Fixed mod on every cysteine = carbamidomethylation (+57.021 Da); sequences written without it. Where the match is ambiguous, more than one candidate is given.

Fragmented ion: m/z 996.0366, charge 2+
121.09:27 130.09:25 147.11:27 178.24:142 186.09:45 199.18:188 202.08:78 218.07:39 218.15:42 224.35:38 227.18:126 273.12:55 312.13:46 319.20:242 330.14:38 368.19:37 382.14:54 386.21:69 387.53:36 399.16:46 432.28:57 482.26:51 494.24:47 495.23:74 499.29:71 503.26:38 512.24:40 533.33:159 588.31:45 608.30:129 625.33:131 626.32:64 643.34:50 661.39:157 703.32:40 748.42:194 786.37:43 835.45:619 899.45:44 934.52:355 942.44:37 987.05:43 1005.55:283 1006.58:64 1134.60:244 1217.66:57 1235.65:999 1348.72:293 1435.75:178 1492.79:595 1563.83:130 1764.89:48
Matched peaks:
m/z 147.11: y1
m/z 218.15: y2
m/z 319.20: y3
m/z 432.28: y4
m/z 533.33: y5
m/z 661.39: y7
m/z 748.42: y8
m/z 835.45: y9
m/z 934.52: y10
m/z 1005.55: y11
m/z 1134.60: y12
m/z 1235.65: y13
m/z 1348.72: y14
m/z 1435.75: y15
m/z 1492.79: y16
m/z 1563.83: y17
m/z 1764.89: y19
m/z 227.18: b2
m/z 499.29: b5
m/z 643.34: b7
m/z 130.09: y1-NH3
m/z 482.26: b5-NH3
m/z 625.33: b7-H2O
m/z 626.32: b7-NH3
m/z 199.18: a2
m/z 186.09: internal NA
m/z 202.08: internal SN
m/z 273.12: internal SNA
m/z 330.14: internal SNAG
Candidate: LLSNAGSITEAVSSGATITAK [very high]
Monoisotopic mass: 1990.0582 Da
Precursor mass error: +0.2 ppm
Share of listed intensity explained: 82%
Cleavages seen: 17 of 20
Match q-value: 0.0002
Source protein: Dedicator of cytokinesis protein 3 isoform X1 (LOC113502591, A0A7E5WH49)
Protein positions: 407-427
Taxon: Trichoplusia ni
Precursor neutral mass: 1990.059 Da

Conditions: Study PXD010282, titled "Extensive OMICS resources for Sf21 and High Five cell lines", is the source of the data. Species listed for the study: Spodoptera frugiperda and Trichoplusia ni. Sample conditions: strain: High Five; material: cells; extract: tryptic peptides, high pH reversed-phase prefractionated; method: MaxQuant Andromeda peak list, HCD FTMS. Digestion: trypsin. Fragment m/z values are singly charged equivalents where a charge could be assigned, and as recorded otherwise.